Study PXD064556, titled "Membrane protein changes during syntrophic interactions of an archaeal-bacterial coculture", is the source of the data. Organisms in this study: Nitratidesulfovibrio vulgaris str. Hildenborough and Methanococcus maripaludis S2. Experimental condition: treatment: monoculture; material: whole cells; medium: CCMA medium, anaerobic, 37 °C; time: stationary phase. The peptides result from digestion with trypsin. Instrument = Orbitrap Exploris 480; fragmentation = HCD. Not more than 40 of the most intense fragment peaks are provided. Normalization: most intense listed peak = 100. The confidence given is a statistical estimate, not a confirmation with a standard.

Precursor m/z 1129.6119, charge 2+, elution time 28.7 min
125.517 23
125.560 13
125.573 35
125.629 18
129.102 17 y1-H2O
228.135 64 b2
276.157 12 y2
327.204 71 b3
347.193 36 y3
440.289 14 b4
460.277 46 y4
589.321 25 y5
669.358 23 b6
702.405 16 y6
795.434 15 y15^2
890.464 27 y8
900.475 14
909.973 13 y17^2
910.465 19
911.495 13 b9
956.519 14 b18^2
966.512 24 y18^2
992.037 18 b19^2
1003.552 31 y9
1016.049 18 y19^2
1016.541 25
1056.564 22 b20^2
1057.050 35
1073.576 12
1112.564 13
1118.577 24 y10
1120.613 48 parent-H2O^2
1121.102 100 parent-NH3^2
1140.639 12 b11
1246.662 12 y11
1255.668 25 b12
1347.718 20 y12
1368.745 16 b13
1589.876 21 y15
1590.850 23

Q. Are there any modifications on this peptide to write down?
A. No.

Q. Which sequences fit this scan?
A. LNVLNDGGKTKDIGMLELAEK
Probability correct: 0.99